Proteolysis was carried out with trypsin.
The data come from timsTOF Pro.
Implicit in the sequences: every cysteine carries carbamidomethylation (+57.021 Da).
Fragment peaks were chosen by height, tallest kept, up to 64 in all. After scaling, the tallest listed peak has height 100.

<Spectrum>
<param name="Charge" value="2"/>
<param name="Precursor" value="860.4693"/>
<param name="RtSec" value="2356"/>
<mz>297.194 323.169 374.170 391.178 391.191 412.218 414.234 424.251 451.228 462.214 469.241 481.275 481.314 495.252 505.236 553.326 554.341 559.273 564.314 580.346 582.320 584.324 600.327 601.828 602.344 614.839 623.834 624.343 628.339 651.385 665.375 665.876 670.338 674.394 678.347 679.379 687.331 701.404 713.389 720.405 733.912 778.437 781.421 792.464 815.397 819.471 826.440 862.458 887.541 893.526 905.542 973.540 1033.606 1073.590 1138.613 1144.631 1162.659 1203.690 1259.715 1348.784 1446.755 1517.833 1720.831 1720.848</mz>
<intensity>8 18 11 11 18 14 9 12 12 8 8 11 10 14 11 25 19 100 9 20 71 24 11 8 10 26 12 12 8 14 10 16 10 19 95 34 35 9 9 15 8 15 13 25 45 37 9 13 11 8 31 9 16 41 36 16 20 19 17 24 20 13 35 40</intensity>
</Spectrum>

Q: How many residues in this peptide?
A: Length: 18 residues.

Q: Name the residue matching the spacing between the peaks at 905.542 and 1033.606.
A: Here the gap is 128.064, a match for glutamine (Q) with its residue mass of 128.059.

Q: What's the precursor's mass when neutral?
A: 1718.924 Da, where the mass equals 2 times (m/z − 1.00728).

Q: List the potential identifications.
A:
- AALPAGTPLIQQPAATAE [99%]

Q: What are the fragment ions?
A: y4+ = 391.178 | y5+ = 462.214 | y6+ = 559.273 | y7+ = 687.331 | y8+ = 815.397 | y11+ = 1138.613 | b5+ = 424.251 | b6+ = 481.275 | b7+ = 582.320 | b8+ = 679.379 | b9+ = 792.464 | b10+ = 905.542 | b11+ = 1033.606 | y15-H2O+ = 1446.755 | b7-H2O+ = 564.314 | b10-H2O+ = 887.541 | b12-NH3+ = 1144.631 | a8+ = 651.385 | internal PAATA = 412.218 | internal PLIQQ = 580.346

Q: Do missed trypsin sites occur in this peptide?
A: None were missed.

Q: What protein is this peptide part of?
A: Glutamate racemase (murI, A0A0H3CCL4), residues 217 to 234.